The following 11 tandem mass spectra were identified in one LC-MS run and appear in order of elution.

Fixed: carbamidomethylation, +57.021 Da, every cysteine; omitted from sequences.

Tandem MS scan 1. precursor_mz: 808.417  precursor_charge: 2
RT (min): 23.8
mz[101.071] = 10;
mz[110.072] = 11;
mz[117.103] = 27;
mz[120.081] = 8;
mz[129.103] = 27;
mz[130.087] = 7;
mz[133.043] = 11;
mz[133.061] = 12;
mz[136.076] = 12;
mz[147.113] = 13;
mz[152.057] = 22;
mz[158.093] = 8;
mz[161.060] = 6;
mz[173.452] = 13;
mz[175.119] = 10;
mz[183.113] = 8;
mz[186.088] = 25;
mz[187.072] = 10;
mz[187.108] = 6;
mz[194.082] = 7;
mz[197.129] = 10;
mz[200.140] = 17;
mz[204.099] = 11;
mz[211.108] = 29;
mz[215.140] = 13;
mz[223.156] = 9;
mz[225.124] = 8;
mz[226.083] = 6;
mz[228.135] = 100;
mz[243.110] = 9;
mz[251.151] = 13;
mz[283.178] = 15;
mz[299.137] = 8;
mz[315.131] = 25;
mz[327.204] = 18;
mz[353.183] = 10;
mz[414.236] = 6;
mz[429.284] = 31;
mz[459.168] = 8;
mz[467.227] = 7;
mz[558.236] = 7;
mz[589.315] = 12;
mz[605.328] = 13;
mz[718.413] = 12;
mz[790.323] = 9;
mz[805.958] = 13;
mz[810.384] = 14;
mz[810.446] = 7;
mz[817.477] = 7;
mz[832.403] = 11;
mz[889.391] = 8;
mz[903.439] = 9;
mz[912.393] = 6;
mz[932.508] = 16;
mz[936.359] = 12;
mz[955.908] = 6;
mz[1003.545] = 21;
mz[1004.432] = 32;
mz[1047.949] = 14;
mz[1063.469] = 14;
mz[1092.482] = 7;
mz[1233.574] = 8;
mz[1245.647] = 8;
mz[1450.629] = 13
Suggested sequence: ELQNQADVINTTAAK
Probability correct: 0.99
PTMs: none
Explained intensity: 21%
Assignments: 129.103 [y1-H2O+], 1003.545 [y10+], 200.140 [y2-H2O+], 932.508 [y9+], 605.328 [y6+], 215.140 [a2+], 147.113 [y1+], 718.413 [y7+], 353.183 [b3-H2O+], 101.071 [immonium Q], 1245.647 [y12+], 225.124 [b2-H2O+], 467.227 [b4-H2O+], 817.477 [y8+], 130.087 [y1-NH3+]

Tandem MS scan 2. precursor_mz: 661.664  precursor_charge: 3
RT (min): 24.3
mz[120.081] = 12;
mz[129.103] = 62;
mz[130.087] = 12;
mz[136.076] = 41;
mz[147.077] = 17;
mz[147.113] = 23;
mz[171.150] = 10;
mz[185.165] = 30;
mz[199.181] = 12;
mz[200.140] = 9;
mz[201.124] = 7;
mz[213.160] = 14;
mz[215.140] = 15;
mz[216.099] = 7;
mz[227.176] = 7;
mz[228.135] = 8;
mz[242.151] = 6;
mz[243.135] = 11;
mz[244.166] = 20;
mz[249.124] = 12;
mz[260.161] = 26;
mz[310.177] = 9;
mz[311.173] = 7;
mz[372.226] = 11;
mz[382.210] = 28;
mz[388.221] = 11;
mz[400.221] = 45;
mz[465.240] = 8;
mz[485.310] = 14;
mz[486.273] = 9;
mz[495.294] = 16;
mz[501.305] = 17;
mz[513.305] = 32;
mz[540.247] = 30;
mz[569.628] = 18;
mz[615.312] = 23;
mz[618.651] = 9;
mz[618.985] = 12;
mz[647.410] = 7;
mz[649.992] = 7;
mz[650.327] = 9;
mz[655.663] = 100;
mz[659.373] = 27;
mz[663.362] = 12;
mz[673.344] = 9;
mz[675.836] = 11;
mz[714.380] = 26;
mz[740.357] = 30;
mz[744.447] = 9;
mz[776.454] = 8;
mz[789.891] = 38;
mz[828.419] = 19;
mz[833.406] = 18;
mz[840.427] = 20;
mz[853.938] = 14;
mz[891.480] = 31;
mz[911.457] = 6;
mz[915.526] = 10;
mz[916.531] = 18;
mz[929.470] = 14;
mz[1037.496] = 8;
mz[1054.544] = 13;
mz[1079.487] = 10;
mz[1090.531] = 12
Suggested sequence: EFKVECNQGRPQVTYK
Probability correct: 0.90
PTMs: only the fixed ones
Explained intensity: 39%
Assignments: 655.663 [p-H2O+++], 129.103 [y1-H2O+], 136.076 [immonium Y], 789.891 [y13++], 740.357 [y12++], 147.113 [y1+], 615.312 [b5-H2O+], 569.628 [y14+++], 147.077 [y2-NH3++], 853.938 [y14++], 249.124 [a2+], 120.081 [immonium F], 130.087 [y1-NH3+], 618.985 [y15+++ iso1], 675.836 [y11++], 310.177 [y2+], 486.273 [b4-H2O+], 618.651 [y15+++]
Likely co-fragmented peptide: SREELVNTYDESLKTAK (3+, m/z 661.67): 647.410 [y6+], 714.380 [b6+], 776.454 [y7+], 828.419 [b7+], 891.480 [y8+], 929.470 [b8+], 1054.544 [y9+]

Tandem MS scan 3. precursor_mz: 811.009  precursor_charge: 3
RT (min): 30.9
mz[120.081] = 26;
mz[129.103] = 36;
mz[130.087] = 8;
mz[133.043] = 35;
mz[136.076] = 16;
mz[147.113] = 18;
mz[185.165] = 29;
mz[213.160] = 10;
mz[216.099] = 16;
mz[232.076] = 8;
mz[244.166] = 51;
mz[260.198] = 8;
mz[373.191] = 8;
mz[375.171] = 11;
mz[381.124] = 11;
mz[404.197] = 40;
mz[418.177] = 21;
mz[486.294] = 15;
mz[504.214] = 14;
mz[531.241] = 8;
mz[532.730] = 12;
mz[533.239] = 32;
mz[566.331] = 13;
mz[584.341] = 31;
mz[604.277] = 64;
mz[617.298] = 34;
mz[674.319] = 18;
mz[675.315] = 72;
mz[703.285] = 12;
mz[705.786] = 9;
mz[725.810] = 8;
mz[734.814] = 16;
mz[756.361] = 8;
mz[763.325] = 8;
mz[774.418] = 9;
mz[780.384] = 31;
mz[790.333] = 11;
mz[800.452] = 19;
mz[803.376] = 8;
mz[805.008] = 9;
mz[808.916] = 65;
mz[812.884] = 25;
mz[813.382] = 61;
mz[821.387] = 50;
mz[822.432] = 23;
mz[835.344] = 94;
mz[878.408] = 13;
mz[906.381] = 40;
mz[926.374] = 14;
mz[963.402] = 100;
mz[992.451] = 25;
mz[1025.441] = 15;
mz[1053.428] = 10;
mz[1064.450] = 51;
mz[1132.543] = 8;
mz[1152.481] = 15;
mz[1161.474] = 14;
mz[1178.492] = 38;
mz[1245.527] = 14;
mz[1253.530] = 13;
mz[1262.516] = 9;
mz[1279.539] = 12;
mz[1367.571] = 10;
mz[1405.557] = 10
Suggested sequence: KMDELGFGNCTNTGACAAECPK
Probability correct: 0.99
PTMs: only the fixed ones
Explained intensity: 69%
Assignments: 963.402 [y9+], 835.344 [y7+], 675.315 [y6+], 604.277 [y5+], 1064.450 [y10+], 244.166 [y2+], 821.387 [b7+], 404.197 [y3+], 906.381 [y8+], 1178.492 [y11+], 129.103 [y1-H2O+], 133.043 [immonium C(cam)], 617.298 [b5+], 533.239 [y4+], 120.081 [immonium F], 992.451 [b9+], 418.177 [y7++], 147.113 [y1+], 674.319 [b6+], 734.814 [b13++], 216.099 [TN internal], 1152.481 [b10+], 504.214 [b4+], 1161.474 [y11-NH3+], 878.408 [b8+], 1253.530 [b11+], 1279.539 [y12+], 532.730 [y10++], 790.333 [b15-NH3++], 375.171 [b3+], 1367.571 [b12+], 805.008 [p-H2O+++], 1262.516 [y12-NH3+], 725.810 [b13-H2O++], 803.376 [b7-H2O+], 763.325 [b14++], 130.087 [y1-NH3+], 232.076 [AC internal]

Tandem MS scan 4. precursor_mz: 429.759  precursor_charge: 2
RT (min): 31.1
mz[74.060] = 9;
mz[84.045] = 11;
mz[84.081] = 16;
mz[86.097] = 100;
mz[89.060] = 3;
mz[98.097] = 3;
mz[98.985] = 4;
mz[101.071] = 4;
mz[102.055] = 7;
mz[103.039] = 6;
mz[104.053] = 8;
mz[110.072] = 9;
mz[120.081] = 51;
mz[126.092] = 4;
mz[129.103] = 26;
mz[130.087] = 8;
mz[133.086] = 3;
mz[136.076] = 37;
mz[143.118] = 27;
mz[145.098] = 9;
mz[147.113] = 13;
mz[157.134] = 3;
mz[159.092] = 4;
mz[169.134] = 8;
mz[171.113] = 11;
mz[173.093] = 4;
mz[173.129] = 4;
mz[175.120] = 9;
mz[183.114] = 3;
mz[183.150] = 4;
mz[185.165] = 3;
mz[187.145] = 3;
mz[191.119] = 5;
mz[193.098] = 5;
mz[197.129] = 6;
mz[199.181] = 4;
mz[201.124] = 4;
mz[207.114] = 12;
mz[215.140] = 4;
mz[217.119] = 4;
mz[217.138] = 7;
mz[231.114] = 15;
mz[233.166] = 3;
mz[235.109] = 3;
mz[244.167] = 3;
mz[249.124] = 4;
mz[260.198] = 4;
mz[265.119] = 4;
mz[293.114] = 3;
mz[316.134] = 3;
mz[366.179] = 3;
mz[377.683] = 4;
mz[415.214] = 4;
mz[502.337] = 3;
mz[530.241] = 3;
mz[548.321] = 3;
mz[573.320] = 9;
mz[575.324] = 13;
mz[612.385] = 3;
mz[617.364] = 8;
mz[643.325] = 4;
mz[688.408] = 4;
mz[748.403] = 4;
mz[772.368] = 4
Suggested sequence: AVIPSMIK
Probability correct: 0.85
PTMs: none
Explained intensity: 40%
Assignments: 86.097 [immonium L/I], 143.118 [a2+], 129.103 [y1-H2O+], 84.081 [immonium K-NH3], 575.324 [y5+], 147.113 [y1+], 171.113 [b2+], 104.053 [immonium M], 130.087 [y1-NH3+], 688.408 [y6+], 260.198 [y2+], 316.134 [PSM internal]

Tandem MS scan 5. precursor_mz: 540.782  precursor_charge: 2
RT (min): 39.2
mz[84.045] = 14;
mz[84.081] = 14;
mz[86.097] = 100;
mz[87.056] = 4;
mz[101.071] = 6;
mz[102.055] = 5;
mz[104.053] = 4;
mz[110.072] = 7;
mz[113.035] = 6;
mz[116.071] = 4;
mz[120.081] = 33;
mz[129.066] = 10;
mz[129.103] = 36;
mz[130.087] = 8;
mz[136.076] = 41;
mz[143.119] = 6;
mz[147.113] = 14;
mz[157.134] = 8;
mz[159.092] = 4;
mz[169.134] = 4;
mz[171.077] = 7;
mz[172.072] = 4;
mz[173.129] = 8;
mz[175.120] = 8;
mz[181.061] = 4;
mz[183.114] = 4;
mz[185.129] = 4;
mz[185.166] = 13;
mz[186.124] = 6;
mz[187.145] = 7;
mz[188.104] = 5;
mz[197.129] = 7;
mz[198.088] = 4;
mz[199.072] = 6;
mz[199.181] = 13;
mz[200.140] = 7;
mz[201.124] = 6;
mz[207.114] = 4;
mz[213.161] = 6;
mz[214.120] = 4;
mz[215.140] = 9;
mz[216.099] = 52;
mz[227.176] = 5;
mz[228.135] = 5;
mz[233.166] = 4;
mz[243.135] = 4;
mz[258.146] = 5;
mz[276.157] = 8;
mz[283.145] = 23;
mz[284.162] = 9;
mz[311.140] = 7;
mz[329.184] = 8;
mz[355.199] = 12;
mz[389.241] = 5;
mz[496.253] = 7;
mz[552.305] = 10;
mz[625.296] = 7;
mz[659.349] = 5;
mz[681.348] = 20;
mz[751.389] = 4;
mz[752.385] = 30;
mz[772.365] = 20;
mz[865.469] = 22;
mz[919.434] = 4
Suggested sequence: TNLAEYLEK
Probability correct: 0.99
PTMs: none
Explained intensity: 60%
Assignments: 86.097 [immonium L/I], 216.099 [b2+], 136.076 [immonium Y], 129.103 [y1-H2O+], 752.385 [y6+], 865.469 [y7+], 681.348 [y5+], 147.113 [y1+], 84.045 [immonium E-H2O], 84.081 [immonium K-NH3], 552.305 [y4+], 215.140 [LE-CO internal], 130.087 [y1-NH3+], 157.134 [LA-CO internal], 276.157 [y2+], 329.184 [b3+], 200.140 [NL-CO internal], 199.072 [b2-NH3+], 258.146 [y2-H2O+], 102.055 [immonium E], 389.241 [y3+], 188.104 [a2+], 228.135 [NL internal], 87.056 [immonium N], 185.129 [LA internal], 243.135 [LE internal], 198.088 [b2-H2O+]
Likely co-fragmented peptide: YFFEASYR (2+, m/z 541.75): 175.120 [y1+], 311.140 [b2+], 496.253 [y4+], 625.296 [y5+], 772.365 [y6+], 919.434 [y7+]

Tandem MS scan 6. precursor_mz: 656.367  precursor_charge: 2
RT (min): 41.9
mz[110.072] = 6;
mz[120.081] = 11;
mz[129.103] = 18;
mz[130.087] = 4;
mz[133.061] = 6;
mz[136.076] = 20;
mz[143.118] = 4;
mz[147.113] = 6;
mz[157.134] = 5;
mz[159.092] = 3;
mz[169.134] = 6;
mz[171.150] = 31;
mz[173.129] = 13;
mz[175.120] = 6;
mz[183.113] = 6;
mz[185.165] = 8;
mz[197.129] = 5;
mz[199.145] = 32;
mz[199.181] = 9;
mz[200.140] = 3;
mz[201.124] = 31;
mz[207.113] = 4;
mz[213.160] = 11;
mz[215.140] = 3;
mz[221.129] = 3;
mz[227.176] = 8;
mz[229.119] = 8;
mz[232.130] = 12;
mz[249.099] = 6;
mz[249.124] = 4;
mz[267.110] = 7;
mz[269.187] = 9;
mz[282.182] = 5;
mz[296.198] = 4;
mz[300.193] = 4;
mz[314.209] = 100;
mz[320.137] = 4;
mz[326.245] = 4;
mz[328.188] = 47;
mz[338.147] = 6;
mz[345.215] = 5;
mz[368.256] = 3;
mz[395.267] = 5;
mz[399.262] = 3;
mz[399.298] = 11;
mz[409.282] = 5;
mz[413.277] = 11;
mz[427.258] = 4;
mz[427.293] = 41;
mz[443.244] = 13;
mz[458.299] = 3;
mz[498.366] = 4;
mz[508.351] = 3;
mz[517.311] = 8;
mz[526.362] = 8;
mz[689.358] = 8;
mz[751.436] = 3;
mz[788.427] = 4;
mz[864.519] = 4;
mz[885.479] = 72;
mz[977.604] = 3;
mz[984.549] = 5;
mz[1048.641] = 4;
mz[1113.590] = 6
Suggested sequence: VVEVPVGDALTGR
Probability correct: 0.99
PTMs: none
Explained intensity: 34%
Assignments: 885.479 [y9+], 328.188 [b3+], 199.145 [b2+], 171.150 [a2+], 443.244 [y9++], 689.358 [y7+], 517.311 [y5+], 1113.590 [y11+], 175.120 [y1+], 984.549 [y10+], 296.198 [VPV internal], 300.193 [a3+], 788.427 [y8+], 427.258 [b4+], 399.262 [a4+]

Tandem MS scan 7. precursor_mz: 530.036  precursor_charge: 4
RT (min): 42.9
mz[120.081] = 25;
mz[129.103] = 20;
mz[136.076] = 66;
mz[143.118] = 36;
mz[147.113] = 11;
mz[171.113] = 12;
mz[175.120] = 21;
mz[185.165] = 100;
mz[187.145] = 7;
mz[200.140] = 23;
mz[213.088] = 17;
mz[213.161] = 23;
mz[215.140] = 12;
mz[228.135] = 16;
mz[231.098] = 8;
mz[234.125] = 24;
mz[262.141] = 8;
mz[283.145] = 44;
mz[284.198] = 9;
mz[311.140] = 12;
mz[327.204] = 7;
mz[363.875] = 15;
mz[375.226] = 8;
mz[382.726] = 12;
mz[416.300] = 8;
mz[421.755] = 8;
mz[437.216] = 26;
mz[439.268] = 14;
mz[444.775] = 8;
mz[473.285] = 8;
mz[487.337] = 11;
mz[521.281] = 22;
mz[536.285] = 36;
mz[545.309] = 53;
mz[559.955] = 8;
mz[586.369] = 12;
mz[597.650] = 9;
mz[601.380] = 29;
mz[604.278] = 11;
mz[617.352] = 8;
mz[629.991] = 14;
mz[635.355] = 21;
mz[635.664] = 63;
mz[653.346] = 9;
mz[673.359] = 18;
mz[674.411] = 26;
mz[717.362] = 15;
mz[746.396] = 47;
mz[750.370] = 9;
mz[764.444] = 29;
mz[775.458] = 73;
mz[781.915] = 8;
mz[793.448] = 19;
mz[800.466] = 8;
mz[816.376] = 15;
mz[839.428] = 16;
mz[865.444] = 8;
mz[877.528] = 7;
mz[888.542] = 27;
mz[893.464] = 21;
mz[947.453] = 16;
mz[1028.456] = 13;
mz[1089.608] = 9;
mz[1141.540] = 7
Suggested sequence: VINLDKESEPDIYNAIKR
Probability correct: 0.99
PTMs: none
Explained intensity: 46%
Assignments: 185.165 [a2+], 136.076 [immonium Y], 635.664 [y16+++], 545.309 [y9++], 601.380 [y5+], 764.444 [y6+], 213.161 [b2+], 200.140 [y3-NH3++], 175.120 [y1+], 673.359 [y17+++], 213.088 [PD internal], 839.428 [y14++], 228.135 [IN internal], 363.875 [y9+++], 439.268 [y7++], 382.726 [y6++], 487.337 [y4+], 1089.608 [y9+], 597.650 [y15+++], 750.370 [b13-NH3++], 653.346 [y11++], 416.300 [y3+], 559.955 [y14+++], 781.915 [y13++], 877.528 [y7+], 327.204 [b3+]
Likely co-fragmented peptide: YFEELIDK (2+, m/z 528.77): 147.113 [y1+], 262.141 [y2+], 311.140 [b2+], 375.226 [y3+], 617.352 [y5+], 746.396 [y6+], 893.464 [y7+]

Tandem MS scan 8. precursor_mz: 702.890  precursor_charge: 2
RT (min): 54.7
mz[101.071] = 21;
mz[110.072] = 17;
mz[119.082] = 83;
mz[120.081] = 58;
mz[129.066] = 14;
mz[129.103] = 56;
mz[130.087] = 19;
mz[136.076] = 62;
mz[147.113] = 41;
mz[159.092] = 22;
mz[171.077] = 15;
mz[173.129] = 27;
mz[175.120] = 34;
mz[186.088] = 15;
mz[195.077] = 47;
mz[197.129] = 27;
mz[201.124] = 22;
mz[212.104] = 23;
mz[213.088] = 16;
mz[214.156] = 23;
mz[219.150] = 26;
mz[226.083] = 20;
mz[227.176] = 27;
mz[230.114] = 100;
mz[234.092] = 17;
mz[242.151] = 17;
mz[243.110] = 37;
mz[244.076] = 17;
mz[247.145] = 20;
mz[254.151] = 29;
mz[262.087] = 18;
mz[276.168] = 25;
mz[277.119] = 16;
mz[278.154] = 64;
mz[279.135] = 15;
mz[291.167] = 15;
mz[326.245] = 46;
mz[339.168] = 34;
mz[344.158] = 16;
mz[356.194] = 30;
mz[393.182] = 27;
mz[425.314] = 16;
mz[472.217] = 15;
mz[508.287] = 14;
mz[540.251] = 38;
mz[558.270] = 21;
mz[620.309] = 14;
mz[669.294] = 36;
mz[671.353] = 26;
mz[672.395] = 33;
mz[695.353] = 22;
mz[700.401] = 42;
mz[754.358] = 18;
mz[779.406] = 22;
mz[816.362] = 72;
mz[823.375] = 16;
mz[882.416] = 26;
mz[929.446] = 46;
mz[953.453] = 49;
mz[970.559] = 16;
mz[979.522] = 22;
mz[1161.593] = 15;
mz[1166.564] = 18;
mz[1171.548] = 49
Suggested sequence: ASLYNALPIESVK
Probability correct: 0.90
PTMs: none
Explained intensity: 14%
Assignments: 136.076 [immonium Y], 129.103 [y1-H2O+], 147.113 [y1+], 672.395 [y6+], 254.151 [b3-H2O+], 130.087 [y1-NH3+], 970.559 [y9+], 620.309 [b6+]

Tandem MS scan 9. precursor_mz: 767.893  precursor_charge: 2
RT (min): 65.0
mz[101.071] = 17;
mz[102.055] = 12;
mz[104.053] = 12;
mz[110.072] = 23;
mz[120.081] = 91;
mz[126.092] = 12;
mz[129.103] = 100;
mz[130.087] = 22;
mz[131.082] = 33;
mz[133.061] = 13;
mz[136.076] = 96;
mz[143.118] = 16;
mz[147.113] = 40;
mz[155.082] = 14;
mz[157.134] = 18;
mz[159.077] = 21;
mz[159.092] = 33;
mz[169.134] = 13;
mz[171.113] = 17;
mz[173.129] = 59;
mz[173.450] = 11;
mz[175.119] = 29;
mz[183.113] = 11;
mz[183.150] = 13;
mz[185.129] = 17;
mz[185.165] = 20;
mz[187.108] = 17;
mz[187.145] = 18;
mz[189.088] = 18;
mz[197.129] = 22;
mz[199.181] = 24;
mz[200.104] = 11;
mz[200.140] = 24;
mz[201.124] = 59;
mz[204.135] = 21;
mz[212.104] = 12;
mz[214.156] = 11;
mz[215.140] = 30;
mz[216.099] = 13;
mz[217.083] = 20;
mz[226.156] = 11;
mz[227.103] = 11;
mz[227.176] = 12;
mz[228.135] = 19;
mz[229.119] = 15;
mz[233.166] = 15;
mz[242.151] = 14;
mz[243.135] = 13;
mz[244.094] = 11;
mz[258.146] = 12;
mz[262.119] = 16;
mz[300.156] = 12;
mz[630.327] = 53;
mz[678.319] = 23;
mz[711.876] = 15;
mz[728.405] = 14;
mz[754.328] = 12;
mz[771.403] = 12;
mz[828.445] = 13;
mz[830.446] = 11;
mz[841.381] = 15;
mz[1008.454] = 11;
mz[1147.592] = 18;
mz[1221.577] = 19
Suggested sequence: SLIGEEYLPAWEK
Probability correct: 0.90
PTMs: none
Explained intensity: 37%
Assignments: 129.103 [y1-H2O+], 136.076 [immonium Y], 173.129 [a2+], 201.124 [b2+], 630.327 [y5+], 147.113 [y1+], 159.092 [immonium W], 130.087 [y1-NH3+], 1221.577 [y10+], 102.055 [immonium E], 258.146 [y2-H2O+], 300.156 [IGE internal], 183.113 [b2-H2O+]

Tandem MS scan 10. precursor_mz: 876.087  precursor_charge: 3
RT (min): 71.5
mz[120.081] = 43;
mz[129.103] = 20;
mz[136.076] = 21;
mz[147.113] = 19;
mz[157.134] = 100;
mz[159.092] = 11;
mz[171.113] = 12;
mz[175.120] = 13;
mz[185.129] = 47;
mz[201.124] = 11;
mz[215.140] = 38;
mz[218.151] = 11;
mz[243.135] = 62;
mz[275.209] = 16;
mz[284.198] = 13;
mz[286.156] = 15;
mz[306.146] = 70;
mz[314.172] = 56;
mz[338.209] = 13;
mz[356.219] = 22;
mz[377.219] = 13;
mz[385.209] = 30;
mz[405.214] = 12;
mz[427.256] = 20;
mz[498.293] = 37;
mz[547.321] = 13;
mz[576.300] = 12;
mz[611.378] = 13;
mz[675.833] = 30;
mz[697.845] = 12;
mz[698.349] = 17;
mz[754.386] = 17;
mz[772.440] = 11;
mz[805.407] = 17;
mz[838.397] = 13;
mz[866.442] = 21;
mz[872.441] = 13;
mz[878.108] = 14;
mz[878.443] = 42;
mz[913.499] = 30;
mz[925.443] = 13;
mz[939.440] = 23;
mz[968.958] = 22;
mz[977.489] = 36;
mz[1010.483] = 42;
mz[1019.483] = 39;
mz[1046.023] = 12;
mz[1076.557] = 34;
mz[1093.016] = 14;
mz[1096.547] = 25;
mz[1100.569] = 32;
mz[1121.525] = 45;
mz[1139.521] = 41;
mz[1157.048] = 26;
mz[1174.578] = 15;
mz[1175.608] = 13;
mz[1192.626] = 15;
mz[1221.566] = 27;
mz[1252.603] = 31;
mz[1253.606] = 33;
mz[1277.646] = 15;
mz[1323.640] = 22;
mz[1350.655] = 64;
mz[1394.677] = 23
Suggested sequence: AIEAGFTSVMFDGSHYPIEENIAK
Probability correct: 0.90
PTMs: none
Explained intensity: 52%
Assignments: 157.134 [a2+], 306.146 [GFT internal], 243.135 [IE internal], 314.172 [b3+], 185.129 [b2+], 1121.525 [y20++], 120.081 [immonium F], 1010.483 [y18-H2O++], 1139.521 [b21-H2O++], 1019.483 [y18++], 215.140 [IE-CO internal], 1076.557 [y9+], 913.499 [y8+], 385.209 [b4+], 1221.566 [y22++], 1157.048 [y21++], 968.958 [y17++], 136.076 [immonium Y], 129.103 [y1-H2O+], 147.113 [y1+], 1093.016 [y19++], 925.443 [y16++], 218.151 [y2+], 201.124 [y2-NH3+]

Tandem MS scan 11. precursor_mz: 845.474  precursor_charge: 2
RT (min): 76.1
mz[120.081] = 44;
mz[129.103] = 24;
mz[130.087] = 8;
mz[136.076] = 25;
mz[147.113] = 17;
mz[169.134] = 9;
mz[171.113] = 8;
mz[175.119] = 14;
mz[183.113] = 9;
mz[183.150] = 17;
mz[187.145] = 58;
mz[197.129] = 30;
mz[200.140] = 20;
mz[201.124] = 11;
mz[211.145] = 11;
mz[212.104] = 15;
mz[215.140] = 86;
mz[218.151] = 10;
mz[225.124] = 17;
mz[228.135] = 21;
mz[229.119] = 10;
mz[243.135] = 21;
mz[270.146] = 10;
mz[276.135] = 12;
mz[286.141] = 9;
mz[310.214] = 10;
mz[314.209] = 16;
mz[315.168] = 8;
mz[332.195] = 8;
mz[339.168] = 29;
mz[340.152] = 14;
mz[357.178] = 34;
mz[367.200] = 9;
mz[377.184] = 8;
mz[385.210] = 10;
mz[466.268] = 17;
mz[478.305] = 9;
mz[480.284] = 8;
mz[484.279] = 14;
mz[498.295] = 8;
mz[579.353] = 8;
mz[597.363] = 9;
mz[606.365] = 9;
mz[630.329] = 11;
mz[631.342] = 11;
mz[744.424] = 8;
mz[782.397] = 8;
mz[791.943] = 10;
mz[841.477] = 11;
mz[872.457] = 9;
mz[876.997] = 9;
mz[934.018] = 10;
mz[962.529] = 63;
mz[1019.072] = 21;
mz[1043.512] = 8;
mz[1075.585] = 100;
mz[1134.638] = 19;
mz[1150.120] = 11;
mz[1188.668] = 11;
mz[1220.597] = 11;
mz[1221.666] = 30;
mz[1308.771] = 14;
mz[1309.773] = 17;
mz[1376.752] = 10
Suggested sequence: TLVSTLPAYLNALEGK
Probability correct: 0.90
PTMs: none
Explained intensity: 39%
Assignments: 1075.585 [y10+], 215.140 [b2+], 187.145 [a2+], 197.129 [b2-H2O+], 136.076 [immonium Y], 129.103 [y1-H2O+], 147.113 [y1+], 314.209 [b3+], 484.279 [b5-H2O+], 631.342 [y6+], 1188.668 [y11+], 630.329 [PAYLNA internal], 1376.752 [y13+], 597.363 [b6-H2O+], 744.424 [y7+], 315.168 [y3-H2O+], 130.087 [y1-NH3+]

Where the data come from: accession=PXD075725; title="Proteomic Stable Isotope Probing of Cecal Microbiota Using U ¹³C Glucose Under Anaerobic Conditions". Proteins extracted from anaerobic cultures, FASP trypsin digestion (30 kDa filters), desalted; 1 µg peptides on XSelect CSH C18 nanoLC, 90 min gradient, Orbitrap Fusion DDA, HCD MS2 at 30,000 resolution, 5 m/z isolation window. Sample conditions: organism: mouse cecal microbiota; treatment: 100% U-13C glucose labelling; medium: deoxygenated M9 medium with 0.3 g/L sodium thioglycolate; setting: anaerobic incubation. enzyme=trypsin. Spectra were acquired by HCD fragmentation; the instrument was Orbitrap Fusion Lumos.